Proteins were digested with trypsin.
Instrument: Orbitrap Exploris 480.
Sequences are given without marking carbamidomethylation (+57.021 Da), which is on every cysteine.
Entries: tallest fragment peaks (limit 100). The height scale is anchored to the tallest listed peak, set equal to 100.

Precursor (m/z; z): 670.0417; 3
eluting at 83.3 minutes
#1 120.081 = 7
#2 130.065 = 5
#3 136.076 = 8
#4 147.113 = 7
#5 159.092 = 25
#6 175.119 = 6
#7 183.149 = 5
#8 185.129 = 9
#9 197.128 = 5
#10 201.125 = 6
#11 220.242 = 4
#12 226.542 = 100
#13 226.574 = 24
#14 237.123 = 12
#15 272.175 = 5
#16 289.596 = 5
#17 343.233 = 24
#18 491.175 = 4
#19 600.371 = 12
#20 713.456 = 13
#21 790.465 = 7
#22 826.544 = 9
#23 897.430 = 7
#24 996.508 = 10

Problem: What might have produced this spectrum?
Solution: LAEDPKNEVWLLSGLPVK, 99%

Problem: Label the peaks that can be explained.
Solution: 147.11 y(1), 159.09 imm(W), 185.13 b(2), 343.23 y(3), 600.37 y(6), 713.46 y(7), 790.47 y(14)^2+, 826.54 y(8), 897.43 b(8), 996.51 b(9)

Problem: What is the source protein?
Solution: Glycosyltransferase family 20 protein (DAEQUDRAFT_265119, A0A165QFY7, Daedalea quercina), residues 706 to 723 (shared; other genes: 1).